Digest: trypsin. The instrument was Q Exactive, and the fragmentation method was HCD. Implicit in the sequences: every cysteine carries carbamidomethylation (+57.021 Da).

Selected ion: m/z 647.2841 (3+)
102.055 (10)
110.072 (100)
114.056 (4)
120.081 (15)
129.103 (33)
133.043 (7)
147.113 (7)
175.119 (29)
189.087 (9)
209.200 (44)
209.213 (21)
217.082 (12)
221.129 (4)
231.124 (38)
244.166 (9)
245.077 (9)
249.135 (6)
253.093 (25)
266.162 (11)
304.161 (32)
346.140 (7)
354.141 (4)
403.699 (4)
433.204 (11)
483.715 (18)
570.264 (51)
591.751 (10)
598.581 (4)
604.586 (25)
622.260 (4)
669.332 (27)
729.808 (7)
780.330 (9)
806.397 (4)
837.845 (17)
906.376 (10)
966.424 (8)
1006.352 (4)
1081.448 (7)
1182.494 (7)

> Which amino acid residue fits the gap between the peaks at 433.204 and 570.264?
A residue mass of 137.059, that of histidine (H), matches the observed gap of 137.060.

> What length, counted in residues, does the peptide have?
Peptide length = 15 residues.

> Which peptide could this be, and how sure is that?
KHDTFETDCHVHEER - confident

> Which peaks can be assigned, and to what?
{"102.055": "imm. E", "110.072": "imm. H", "120.081": "imm. F", "133.043": "imm. C(cam)", "175.119": "y1", "189.087": "DT-CO internal", "217.082": "DT internal", "249.135": "b2-NH3", "253.093": "HD internal", "266.162": "b2", "304.161": "y2", "354.141": "HDT internal", "403.699": "y6^2+", "433.204": "y3", "483.715": "y7^2+", "570.264": "y4", "591.751": "y9^2+", "604.586": "y14^3+", "669.332": "y5", "729.808": "y11^2+", "780.330": "y12^2+", "806.397": "y6", "837.845": "y13^2+", "906.376": "y14^2+", "966.424": "y7", "1081.448": "y8", "1182.494": "y9"}